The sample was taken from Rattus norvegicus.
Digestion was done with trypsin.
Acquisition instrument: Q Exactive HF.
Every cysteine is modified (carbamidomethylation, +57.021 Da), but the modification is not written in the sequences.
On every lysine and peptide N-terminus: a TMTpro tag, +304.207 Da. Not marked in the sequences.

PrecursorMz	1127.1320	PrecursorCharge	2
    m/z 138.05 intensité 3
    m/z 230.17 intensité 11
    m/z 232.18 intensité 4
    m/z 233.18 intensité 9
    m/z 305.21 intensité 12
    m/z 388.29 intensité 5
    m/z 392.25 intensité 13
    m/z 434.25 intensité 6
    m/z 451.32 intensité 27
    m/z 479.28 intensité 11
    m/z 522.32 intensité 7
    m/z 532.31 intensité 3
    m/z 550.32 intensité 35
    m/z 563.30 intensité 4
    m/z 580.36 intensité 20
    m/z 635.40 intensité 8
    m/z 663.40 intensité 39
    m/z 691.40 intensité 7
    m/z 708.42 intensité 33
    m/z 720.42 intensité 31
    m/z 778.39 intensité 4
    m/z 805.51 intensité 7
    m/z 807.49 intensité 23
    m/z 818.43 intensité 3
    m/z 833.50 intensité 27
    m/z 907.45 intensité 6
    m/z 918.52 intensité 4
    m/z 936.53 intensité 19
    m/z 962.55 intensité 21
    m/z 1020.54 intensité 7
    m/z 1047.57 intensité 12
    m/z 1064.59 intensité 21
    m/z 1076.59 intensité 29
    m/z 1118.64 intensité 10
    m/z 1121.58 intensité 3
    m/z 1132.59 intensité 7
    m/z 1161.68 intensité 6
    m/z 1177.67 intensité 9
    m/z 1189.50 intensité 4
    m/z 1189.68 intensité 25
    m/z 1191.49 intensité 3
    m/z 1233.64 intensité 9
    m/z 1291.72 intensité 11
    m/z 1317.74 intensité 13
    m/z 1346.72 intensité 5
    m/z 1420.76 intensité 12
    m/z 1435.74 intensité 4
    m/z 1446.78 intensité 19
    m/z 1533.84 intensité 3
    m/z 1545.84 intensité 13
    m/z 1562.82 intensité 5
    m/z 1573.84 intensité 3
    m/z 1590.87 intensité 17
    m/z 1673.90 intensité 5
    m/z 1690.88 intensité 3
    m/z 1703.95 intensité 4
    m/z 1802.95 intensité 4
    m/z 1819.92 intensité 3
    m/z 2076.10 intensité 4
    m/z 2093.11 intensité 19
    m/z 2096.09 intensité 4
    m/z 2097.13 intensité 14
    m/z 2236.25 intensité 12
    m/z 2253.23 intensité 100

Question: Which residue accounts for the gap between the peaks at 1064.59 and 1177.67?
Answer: The gap amounts to 113.08; the matching residue is leucine or isoleucine (L/I) at residue mass 113.08.

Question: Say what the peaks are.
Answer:
intact tag 305.21
b1 392.25
y1 451.32
b2 479.28
a3 522.32
b3-H2O 532.31
b3 550.32
y2 580.36
a4 635.40
b4 663.40
y3-NH3 691.40
y3 708.42
b5 720.42
a6 805.51
y4 807.49
b6 833.50
y5-H2O 918.52
y5 936.53
b7 962.55
y6-NH3 1047.57
y6 1064.59
b8 1076.59
a9 1161.68
y7 1177.67
b9 1189.68
y8 1291.72
b10 1317.74
y9 1420.76
b11 1446.78
y10 1533.84
b12 1545.84
y11-NH3 1573.84
y11 1590.87
b13 1673.90
y12 1703.95
b14 1802.95

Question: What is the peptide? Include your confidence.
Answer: {"SSAIGIENIQEVQEK": 0.99}

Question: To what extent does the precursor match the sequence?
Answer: Calculated m/z: 1127.1327; error: -0.7 ppm.

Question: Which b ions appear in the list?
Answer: b1, b2, b3, b4, b5, b6, b7, b8, b9, b10, b11, b12, b13 and b14.

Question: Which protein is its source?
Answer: Rap1 GTPase-activating protein (Rap1gap, A0A8I5ZN32), residues 588 to 602.